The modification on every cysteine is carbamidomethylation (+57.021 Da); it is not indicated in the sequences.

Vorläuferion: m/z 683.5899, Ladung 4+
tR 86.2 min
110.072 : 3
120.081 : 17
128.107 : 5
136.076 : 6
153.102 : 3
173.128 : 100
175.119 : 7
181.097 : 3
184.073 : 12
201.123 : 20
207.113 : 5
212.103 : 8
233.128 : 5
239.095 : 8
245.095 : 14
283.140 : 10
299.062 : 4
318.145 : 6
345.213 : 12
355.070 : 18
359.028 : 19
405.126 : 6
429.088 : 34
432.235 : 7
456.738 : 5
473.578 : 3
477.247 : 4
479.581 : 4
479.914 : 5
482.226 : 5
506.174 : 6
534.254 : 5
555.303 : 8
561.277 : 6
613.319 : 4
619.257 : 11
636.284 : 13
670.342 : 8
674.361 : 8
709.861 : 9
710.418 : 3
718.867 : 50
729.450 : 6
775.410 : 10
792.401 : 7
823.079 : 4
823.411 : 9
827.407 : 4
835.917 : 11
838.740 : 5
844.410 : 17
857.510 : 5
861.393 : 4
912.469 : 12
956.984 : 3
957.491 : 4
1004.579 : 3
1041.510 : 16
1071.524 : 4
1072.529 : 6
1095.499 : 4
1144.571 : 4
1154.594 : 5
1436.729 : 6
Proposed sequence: SIPM(ox)CTLK(gg)SFPNAIEHTIEWAR
Est. probability: 0.99
Modified residues: oxidation on M4 and a diglycine remnant of ubiquitin on K8 | Calculated mass: 2730.3258 Da | Explained intensity: 64% | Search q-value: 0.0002 | Order not fixed by the main ion series: S1-I2, P3-L7, W20-A21
Fragment annotation:
110.072 : 3 = imm H
120.081 : 17 = imm F
128.107 : 5 = unassigned
136.076 : 6 = unassigned
153.102 : 3 = unassigned
173.128 : 100 = a2
175.119 : 7 = y1
181.097 : 3 = unassigned
184.073 : 12 = unassigned
201.123 : 20 = b2
207.113 : 5 = unassigned
212.103 : 8 = int PN
233.128 : 5 = unassigned
239.095 : 8 = unassigned
245.095 : 14 = int PM(ox)
283.140 : 10 = int PNA
299.062 : 4 = unassigned
318.145 : 6 = unassigned
345.213 : 12 = unassigned
355.070 : 18 = unassigned
359.028 : 19 = unassigned
405.126 : 6 = int PM(ox)C
429.088 : 34 = unassigned
432.235 : 7 = y3
456.738 : 5 = y7++
473.578 : 3 = unassigned
477.247 : 4 = int K(gg)SF
479.581 : 4 = y12+++
479.914 : 5 = y12+++ isotope
482.226 : 5 = unassigned
506.174 : 6 = int PM(ox)CT
534.254 : 5 = unassigned
555.303 : 8 = unassigned
561.277 : 6 = y4
613.319 : 4 = y10++
619.257 : 11 = int PM(ox)CTL
636.284 : 13 = unassigned
670.342 : 8 = y11++
674.361 : 8 = y5
709.861 : 9 = y12-H2O++
710.418 : 3 = unassigned
718.867 : 50 = y12++
729.450 : 6 = unassigned
775.410 : 10 = y6
792.401 : 7 = y13++
823.079 : 4 = unassigned
823.411 : 9 = unassigned
827.407 : 4 = y14-NH3++
835.917 : 11 = y14++
838.740 : 5 = unassigned
844.410 : 17 = y20+++
857.510 : 5 = unassigned
861.393 : 4 = int PM(ox)CTLK(gg)
912.469 : 12 = y7
956.984 : 3 = y15++
957.491 : 4 = y15++ isotope
1004.579 : 3 = unassigned
1041.510 : 16 = y8
1071.524 : 4 = unassigned
1072.529 : 6 = unassigned
1095.499 : 4 = unassigned
1144.571 : 4 = unassigned
1154.594 : 5 = y9
1436.729 : 6 = y12

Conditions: The material is from Phaffia rhodozyma. Experimental condition: strain: CBS 6938; genotype: wild type; material: cells; time: 12 h culture; extract: K-ε-GG ubiquitin remnant peptide enrichment. Proteins were cut into peptides with trypsin. Instrument used: Q Exactive HF-X. Fragmentation used: HCD.